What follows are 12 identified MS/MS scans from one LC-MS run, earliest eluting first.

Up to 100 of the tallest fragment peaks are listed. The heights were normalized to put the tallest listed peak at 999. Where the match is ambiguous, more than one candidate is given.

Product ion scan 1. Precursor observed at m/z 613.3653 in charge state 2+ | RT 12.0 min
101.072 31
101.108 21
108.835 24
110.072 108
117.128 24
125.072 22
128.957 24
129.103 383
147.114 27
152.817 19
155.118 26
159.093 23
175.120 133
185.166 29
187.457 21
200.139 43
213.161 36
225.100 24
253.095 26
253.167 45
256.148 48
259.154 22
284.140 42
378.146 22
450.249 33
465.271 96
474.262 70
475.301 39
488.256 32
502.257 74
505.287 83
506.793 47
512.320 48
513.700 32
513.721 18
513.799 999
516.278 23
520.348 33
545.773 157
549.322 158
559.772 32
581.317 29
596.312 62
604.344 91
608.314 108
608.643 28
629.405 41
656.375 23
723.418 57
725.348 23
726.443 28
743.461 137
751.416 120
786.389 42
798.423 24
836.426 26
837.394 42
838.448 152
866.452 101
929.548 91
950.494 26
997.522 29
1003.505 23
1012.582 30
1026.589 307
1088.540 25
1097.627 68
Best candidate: KAPWNNKLVR
Confidence: 99%
Calculated mass: 1224.7091 Da; Error: +5.6 ppm; Order not fixed by the main ion series: N6-V9
Assignments: a_1 at 101.108, imm W at 159.093, y_1 at 175.120, int LV-CO at 185.166, b_2 at 200.139, int LV at 213.161, int PW-CO at 256.148, int PW at 284.140, y_7++ at 465.271, y_8-NH3++ at 505.287, y_8++ at 513.799, y_9++ at 549.322, y_5 at 629.405, y_6-NH3 at 726.443, y_6 at 743.461, y_7 at 929.548, y_8 at 1026.589, y_9 at 1097.627
Likely interfering peptide: LRPNIEDHDFETKAR/3 at m/z 614.32, with y_4 at 475.301, y_5 at 604.344, b_6 at 723.418, y_6 at 751.416, b_7 at 838.448, y_8 at 1003.505

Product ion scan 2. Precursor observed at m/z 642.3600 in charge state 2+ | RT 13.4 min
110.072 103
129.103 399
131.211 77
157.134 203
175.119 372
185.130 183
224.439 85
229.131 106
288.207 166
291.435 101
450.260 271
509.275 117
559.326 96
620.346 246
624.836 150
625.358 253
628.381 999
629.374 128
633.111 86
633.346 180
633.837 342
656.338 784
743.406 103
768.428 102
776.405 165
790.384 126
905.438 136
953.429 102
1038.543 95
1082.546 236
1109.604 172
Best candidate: ALAERDPLTAAR
Confidence: 99%
Calculated mass: 1282.6993 Da; Error: +4.7 ppm; Order not fixed by the main ion series: A1-L2, A3-E4, P7-A11
Assignments: a_2 at 157.134, y_1 at 175.119, b_2 at 185.130, y_2-NH3 at 229.131, y_8++ at 450.260, y_6 at 628.381, precursor-H2O++ at 633.346, precursor-NH3++ at 633.837, b_6 at 656.338, y_7 at 743.406, b_11 at 1109.604

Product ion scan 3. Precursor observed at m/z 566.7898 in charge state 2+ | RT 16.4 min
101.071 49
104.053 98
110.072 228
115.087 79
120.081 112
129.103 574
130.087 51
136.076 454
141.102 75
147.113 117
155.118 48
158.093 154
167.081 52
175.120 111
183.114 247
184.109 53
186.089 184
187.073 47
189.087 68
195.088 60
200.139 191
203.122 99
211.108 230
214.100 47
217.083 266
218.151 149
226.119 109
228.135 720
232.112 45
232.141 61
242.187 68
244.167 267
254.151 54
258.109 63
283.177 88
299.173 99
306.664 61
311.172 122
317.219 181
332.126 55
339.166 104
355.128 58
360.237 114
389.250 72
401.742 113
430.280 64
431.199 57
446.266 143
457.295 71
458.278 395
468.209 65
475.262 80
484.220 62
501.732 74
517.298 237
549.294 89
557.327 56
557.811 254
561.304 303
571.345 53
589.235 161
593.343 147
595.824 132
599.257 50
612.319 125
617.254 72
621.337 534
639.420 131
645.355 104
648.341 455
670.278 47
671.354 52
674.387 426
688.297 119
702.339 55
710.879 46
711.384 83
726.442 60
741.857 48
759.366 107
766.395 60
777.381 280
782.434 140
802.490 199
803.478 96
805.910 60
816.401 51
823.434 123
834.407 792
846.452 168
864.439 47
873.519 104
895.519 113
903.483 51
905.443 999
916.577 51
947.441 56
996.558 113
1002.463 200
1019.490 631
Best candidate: INAGEMAEVAK
Confidence: 99%
Calculated mass: 1131.5594 Da; Error: +5.0 ppm; Order not fixed by the main ion series: none
Assignments: imm M at 104.053, y_1-H2O at 129.103, y_1-NH3 at 130.087, y_1 at 147.113, a_2 at 200.139, b_2-NH3 at 211.108, y_2 at 218.151, b_2 at 228.135, int AGE at 258.109, b_3 at 299.173, y_3 at 317.219, int EMA at 332.126, b_4-NH3 at 339.166, int MAEV at 431.199, y_4 at 446.266, b_5-NH3 at 468.209, y_10-NH3++ at 501.732, y_5 at 517.298, b_6-NH3 at 599.257, y_6 at 648.341, y_7 at 777.381, y_8-H2O at 816.401, y_8 at 834.407, y_9 at 905.443, y_10-NH3 at 1002.463, y_10 at 1019.490
Likely interfering peptide: RSTIYPQMVGHTIAVHDGRK/4 at m/z 567.30, with y_3 at 360.237, y_4 at 475.262, b_5 at 621.337, y_7 at 782.434, b_7 at 846.452, y_8 at 895.519, y_9 at 996.558

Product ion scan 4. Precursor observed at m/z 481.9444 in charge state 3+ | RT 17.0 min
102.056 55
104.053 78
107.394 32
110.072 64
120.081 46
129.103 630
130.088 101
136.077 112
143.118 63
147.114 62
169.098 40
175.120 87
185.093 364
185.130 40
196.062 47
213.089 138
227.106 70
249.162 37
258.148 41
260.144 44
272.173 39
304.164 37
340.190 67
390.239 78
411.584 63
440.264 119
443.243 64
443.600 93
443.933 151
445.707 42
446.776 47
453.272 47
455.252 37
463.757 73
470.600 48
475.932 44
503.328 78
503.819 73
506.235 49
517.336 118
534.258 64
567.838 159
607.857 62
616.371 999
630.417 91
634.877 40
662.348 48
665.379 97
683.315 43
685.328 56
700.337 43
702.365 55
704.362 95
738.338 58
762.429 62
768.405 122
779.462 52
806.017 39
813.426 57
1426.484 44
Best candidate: DPPELLPHTIRR
Confidence: 99%
Calculated mass: 1442.7994 Da; Error: +8.3 ppm; Order not fixed by the main ion series: P7-R11
Assignments: imm E at 102.056, imm H at 110.072, y_1 at 175.120, a_2 at 185.093, b_2 at 213.089, int PE at 227.106, int PEL at 340.190, y_6++ at 390.239, y_11+++ at 443.600, y_11+++ isotope at 443.933, y_7++ at 446.776, int PELL at 453.272, precursor-H2O+++ at 475.932, y_8++ at 503.328, b_5-H2O at 534.258, y_9++ at 567.838, y_10-NH3++ at 607.857, y_10++ at 616.371, y_5-NH3 at 665.379, y_6-NH3 at 762.429, y_6 at 779.462

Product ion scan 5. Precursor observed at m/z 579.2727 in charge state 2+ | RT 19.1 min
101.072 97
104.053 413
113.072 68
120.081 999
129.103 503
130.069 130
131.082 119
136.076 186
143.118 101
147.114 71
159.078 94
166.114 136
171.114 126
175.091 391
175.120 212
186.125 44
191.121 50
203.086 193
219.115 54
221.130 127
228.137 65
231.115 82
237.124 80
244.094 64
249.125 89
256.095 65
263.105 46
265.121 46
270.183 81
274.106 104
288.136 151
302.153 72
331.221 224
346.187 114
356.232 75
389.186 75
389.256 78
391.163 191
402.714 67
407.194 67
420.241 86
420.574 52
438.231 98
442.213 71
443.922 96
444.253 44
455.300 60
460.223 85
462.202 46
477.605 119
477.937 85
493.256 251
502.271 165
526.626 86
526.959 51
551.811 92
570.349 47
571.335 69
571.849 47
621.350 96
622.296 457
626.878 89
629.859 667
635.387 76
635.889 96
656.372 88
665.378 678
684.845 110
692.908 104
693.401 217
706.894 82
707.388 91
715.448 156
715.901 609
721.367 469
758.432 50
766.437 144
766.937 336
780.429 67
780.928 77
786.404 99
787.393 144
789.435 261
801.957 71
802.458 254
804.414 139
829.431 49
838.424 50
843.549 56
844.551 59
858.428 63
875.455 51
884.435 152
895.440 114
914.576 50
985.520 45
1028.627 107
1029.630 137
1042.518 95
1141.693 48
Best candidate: GDTYVEFGGGR
Confidence: 90%
Calculated mass: 1156.5149 Da; Error: +13.8 ppm; Order not fixed by the main ion series: G1-T3
Assignments: imm F at 120.081, imm Y at 136.076, y_1 at 175.120, b_3-H2O at 256.095, b_3 at 274.106, y_4 at 346.187, int EFGG at 391.163, y_5 at 493.256, y_6 at 622.296, y_7 at 721.367, y_8 at 884.435

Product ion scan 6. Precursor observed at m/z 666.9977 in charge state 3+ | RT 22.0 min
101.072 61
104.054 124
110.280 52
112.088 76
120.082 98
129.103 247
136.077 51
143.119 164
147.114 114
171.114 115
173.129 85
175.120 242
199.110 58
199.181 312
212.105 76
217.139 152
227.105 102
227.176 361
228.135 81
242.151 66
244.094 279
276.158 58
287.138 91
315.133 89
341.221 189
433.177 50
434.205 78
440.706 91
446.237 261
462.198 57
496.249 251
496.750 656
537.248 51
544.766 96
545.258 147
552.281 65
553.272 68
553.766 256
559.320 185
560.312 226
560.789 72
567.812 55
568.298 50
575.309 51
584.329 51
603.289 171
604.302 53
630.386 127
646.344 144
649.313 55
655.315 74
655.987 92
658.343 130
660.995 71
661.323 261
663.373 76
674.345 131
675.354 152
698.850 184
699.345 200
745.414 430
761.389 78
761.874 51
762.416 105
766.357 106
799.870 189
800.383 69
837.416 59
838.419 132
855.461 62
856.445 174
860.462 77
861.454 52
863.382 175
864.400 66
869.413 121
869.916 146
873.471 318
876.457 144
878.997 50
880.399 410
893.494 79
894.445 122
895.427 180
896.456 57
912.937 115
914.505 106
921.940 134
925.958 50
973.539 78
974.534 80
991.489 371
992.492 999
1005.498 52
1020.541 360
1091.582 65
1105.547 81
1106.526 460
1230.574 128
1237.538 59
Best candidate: MLRSDYNPEMVANFRR
Confidence: 99%
Calculated mass: 1997.9564 Da; Error: +7.4 ppm; Order not fixed by the main ion series: M1-R3, S4-D5, P8-E9, A12-R15
Assignments: imm M at 104.054, imm R-NH3 at 112.088, imm F at 120.082, imm Y at 136.077, y_1 at 175.120, a_2 at 217.139, b_7++ at 440.706, y_4-NH3 at 575.309, b_5 at 603.289, y_5-NH3 at 646.344, precursor-H2O+++ at 660.995, precursor-NH3+++ at 661.323, y_5 at 663.373, y_11++ at 698.850, y_6-NH3 at 745.414, b_6 at 766.357, y_13++ at 799.870, b_7-NH3 at 863.382, y_14-NH3++ at 869.413, y_14-NH3++ isotope at 869.916, y_7-NH3 at 876.457, b_7 at 880.399, y_7 at 893.494, b_15++ at 912.937, y_15-NH3++ at 925.958, y_8-NH3 at 1005.498, b_10 at 1237.538
Likely interfering peptide: ILNPGYDLPSSR/2 at m/z 666.35, with b_2 at 227.176, b_3 at 341.221, y_4 at 446.237, y_5 at 559.320, y_6 at 674.345, y_7 at 837.416, y_9 at 991.489

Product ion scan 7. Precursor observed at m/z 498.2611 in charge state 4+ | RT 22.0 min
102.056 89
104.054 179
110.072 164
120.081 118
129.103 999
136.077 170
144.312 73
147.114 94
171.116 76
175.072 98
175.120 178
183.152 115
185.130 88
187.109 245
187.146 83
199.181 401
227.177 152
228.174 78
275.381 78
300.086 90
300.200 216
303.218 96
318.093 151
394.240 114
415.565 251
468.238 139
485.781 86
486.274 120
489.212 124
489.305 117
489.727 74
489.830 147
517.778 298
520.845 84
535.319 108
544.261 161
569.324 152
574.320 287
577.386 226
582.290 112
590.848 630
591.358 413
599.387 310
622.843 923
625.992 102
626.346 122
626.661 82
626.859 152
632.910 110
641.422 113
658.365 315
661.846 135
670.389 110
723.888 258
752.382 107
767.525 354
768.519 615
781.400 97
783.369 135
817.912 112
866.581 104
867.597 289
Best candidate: LLDSDMAPLVAREM(ox)EKR
Confidence: 99%
Calculated mass: 1989.0023 Da; Error: +6.5 ppm; Order not fixed by the main ion series: D3-S4, A11-E15
Assignments: imm E at 102.056, imm M at 104.054, y_1 at 175.120, a_2 at 199.181, b_2 at 227.177, int DSD-H2O at 300.086, y_2 at 303.218, int DSD at 318.093, y_10+++ at 415.565, y_7++ at 468.238, y_8-CH4SO++ at 485.781, y_8++ at 517.778, b_5 at 544.261, y_9++ at 574.320, y_10-CH4SO++ at 590.848, y_10++ at 622.843, y_11++ at 658.365, y_12++ at 723.888, y_13++ at 781.400

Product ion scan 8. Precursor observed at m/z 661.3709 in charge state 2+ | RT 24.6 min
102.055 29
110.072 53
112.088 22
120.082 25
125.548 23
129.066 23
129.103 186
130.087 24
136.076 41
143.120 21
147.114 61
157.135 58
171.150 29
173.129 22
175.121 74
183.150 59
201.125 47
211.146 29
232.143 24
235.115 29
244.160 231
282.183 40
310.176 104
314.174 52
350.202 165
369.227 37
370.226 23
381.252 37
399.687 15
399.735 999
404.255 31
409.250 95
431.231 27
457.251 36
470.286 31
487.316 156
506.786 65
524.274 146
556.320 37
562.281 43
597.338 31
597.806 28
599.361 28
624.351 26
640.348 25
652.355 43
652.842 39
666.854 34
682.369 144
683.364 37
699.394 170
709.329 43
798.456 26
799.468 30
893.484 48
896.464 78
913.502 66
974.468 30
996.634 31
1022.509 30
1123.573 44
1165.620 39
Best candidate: (pyro)-QVVVDVPDVRGR
Confidence: 99%
Calculated mass: 1320.7150 Da; Error: +9.3 ppm; Order not fixed by the main ion series: Q1-V2, P7-D8, V9-R10
Assignments: imm R-NH3 at 112.088, y_1 at 175.121, y_2 at 232.143, a_3 at 282.183, b_3 at 310.176, int VVD at 314.174, y_6++ at 350.202, a_4 at 381.252, y_7++ at 399.735, b_4 at 409.250, y_8++ at 457.251, y_4-NH3 at 470.286, y_4 at 487.316, y_9++ at 506.786, b_5 at 524.274, y_10++ at 556.320, y_11-NH3++ at 597.338, precursor-H2O++ at 652.355, y_6-NH3 at 682.369, y_6 at 699.394, y_7 at 798.456, y_8-NH3 at 896.464, y_8 at 913.502

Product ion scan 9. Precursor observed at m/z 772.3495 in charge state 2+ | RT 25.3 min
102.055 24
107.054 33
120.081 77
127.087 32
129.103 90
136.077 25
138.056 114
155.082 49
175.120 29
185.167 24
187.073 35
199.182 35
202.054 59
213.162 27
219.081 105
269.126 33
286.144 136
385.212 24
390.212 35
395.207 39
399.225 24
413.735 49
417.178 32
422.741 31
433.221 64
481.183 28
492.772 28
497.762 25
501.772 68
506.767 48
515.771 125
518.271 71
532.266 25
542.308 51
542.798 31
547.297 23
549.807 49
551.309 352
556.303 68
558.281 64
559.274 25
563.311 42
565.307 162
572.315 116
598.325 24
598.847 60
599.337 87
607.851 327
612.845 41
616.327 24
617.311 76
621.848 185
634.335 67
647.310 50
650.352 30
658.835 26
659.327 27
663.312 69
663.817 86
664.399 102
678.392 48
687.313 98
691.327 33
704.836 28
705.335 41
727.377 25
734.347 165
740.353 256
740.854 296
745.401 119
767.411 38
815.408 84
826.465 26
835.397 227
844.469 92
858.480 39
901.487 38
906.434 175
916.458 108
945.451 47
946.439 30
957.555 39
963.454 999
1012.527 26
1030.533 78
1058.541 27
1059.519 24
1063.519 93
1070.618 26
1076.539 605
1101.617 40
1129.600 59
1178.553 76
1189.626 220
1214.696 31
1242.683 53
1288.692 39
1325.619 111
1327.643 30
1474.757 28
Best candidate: AM(ox)FDFTKEYGRY
Confidence: 90%
Calculated mass: 1542.6813 Da; Error: +2.0 ppm; Order not fixed by the main ion series: A1-M2, E8-Y9, G10-Y12
Assignments: imm E at 102.055, imm F at 120.081, imm Y at 136.077, b_2-CH4SO at 155.082, b_2 at 219.081, y_3 at 395.207, b_4-CH4SO at 417.178, b_4 at 481.183, y_8++ at 532.266, y_10++ at 663.312, y_10++ isotope at 663.817, y_5 at 687.313, precursor-CH4SO++ at 740.353, precursor-CH4SO++ isotope at 740.854, y_6 at 815.408, y_7 at 916.458, y_8 at 1063.519, y_9 at 1178.553, y_10 at 1325.619

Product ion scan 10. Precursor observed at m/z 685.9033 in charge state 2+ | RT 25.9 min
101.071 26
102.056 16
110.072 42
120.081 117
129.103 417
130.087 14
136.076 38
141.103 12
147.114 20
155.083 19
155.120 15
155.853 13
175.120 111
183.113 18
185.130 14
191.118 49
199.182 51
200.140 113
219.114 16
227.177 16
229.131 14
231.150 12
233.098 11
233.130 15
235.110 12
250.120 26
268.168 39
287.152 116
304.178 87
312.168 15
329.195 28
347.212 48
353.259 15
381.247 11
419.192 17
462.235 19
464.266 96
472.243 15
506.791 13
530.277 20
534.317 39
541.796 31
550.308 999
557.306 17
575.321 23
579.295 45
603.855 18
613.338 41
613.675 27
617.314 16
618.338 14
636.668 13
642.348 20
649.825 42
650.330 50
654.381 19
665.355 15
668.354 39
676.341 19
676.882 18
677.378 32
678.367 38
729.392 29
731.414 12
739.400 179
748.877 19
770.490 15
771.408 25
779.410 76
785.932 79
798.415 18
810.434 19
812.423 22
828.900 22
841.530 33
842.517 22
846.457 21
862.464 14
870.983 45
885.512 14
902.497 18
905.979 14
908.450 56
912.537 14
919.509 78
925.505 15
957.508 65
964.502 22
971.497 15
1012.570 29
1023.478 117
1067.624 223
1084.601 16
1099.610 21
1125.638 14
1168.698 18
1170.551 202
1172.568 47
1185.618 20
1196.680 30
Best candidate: FRPEAGILQLAR
Confidence: 99%
Calculated mass: 1369.7830 Da; Error: +6.6 ppm; Order not fixed by the main ion series: F1-R2, P3-E4, G6-I7, L8-Q9
Assignments: imm Q at 101.071, imm E at 102.056, imm F at 120.081, y_1 at 175.120, y_2-NH3 at 229.131, b_2-NH3 at 287.152, b_2 at 304.178, b_9++ at 506.791, b_4 at 530.277, y_10++ at 534.317, y_11-NH3++ at 603.855, precursor-NH3++ at 677.378, y_7 at 770.490, b_7 at 771.408, y_8 at 841.530, b_9 at 1012.570, y_10 at 1067.624, b_10 at 1125.638, b_11 at 1196.680
Likely interfering peptide: FAPGILKDDPRVEQAMLR/3 at m/z 686.04, with b_2 at 219.114, y_5 at 618.338, y_7 at 846.457, b_9 at 957.508, y_9 at 1099.610

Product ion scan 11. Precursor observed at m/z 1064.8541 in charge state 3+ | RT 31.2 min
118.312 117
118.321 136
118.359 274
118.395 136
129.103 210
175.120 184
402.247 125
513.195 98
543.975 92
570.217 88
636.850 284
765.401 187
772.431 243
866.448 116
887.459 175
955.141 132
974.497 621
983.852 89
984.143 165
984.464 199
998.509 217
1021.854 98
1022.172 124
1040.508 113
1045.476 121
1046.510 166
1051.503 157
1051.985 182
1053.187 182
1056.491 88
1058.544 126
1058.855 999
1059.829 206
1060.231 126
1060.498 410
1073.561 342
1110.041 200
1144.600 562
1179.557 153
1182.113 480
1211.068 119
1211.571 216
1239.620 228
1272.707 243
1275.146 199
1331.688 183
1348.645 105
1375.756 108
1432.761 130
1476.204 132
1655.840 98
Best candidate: EAENSLADYRAQLSDQEKAVSDLQENLR
Confidence: 90%
Calculated mass: 3191.5331 Da; Error: +2.3 ppm; Order not fixed by the main ion series: E1-S5, Y9-D15, Q16-E17, L23-E25, N26-L27
Assignments: y_1 at 175.120, y_3 at 402.247, b_5-H2O at 513.195, y_11++ at 636.850, y_13++ at 765.401, y_6 at 772.431, y_7 at 887.459, y_8 at 974.497, b_19-H2O++ at 1051.503, b_19-NH3++ at 1051.985, precursor-H2O+++ at 1058.855, b_19++ at 1060.498, y_9 at 1073.561, b_20++ at 1110.041, y_10 at 1144.600, y_20++ at 1182.113, b_22++ at 1211.068, b_22++ isotope at 1211.571, y_21++ at 1239.620, y_11 at 1272.707, y_22++ at 1275.146, y_23++ at 1331.688

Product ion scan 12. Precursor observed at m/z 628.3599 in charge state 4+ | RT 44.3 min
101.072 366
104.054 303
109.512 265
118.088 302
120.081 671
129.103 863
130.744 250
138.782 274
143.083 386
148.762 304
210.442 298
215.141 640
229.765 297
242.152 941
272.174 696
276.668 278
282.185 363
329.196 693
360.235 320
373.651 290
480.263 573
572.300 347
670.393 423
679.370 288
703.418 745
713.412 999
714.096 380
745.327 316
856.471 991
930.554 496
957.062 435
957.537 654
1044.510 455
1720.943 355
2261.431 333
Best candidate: AAVMPQKAEDVLTLLQVTLEGRK
Confidence: 90%
Calculated mass: 2509.3938 Da; Error: +6.6 ppm; Order not fixed by the main ion series: P5-Q6, K7-L15, Q16-V17, T18-E20, G21-K23
Assignments: imm Q at 101.072, imm M at 104.054, y_1-H2O at 129.103, b_2 at 143.083, b_3 at 242.152, y_3 at 360.235, y_6 at 703.418, y_19+++ at 713.412, y_8 at 930.554, y_17++ at 957.062

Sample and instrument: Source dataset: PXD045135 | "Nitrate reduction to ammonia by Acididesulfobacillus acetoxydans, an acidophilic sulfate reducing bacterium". Organism: Acididesulfobacillus acetoxydans. Conditions of this sample: strain: DSM 29876; material: cells; medium: anoxic basal medium with glycerol and yeast extract; time: mid-exponential phase; treatment: sulfate as electron acceptor (20 mM sulfate). The protein sample was treated with trypsin for digestion. Measured on Orbitrap Exploris 480 (HCD).